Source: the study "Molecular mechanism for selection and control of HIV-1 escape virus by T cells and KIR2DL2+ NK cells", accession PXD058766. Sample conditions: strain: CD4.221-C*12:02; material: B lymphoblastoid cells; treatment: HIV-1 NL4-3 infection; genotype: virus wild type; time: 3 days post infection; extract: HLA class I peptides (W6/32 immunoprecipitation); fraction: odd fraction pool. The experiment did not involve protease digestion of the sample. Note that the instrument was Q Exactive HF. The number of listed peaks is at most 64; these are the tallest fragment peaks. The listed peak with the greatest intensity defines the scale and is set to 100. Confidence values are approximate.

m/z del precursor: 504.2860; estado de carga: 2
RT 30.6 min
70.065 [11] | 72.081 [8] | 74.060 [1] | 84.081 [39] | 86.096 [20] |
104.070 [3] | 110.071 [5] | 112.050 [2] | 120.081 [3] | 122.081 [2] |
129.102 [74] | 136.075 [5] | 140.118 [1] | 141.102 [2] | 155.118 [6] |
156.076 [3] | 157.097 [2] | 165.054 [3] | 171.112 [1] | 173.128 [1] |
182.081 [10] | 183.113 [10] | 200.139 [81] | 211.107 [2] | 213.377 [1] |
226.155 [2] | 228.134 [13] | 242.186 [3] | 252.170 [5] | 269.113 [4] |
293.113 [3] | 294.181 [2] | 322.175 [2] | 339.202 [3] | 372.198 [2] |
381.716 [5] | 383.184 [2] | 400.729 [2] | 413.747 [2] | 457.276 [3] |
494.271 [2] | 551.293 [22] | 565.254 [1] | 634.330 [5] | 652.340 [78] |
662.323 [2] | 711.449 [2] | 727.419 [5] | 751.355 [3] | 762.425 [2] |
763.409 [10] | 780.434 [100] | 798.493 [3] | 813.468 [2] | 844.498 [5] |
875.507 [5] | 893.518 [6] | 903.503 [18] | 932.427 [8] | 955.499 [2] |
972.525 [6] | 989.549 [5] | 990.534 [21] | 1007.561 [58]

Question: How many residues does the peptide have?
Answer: Number of residues: 9.

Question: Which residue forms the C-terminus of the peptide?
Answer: Tyrosine, Y.

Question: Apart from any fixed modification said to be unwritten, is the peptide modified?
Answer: None.

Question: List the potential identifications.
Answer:
* NIKTGGRVY, probability 99%

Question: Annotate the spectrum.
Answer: y1 (182.081), y4 (494.271), y5 (551.293), y6 (652.340), y7 (780.434), y8 (893.518), b2 (228.134), b4 (457.276), b7 (727.419), b8++ (413.747), y6-H2O (634.330), y7-H2O (762.425), y7-NH3 (763.409), y7-H2O++ (381.716), y8-H2O (875.507), b2-NH3 (211.107), b3-NH3 (339.202), a2 (200.139), prec (1007.561), internal IK (242.186), internal TGGR (372.198), immonium V (72.081), immonium T (74.060), immonium K-NH3 (84.081), immonium L/I (86.096), immonium Y (136.075)

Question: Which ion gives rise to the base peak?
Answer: That's y7 at m/z 780.434, in other words the last 7 residues (KTGGRVY), charge 1+.

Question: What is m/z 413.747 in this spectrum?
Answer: The signal at m/z 413.747 corresponds to b8++, namely the first 8 residues (NIKTGGRV), charge 2+.

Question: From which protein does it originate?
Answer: Pre-mRNA 3'-end-processing factor FIP1 (FIP1L1, Q6UN15, Homo sapiens), residues 121 to 129.

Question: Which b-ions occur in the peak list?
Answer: b2, b4, b7 and b8.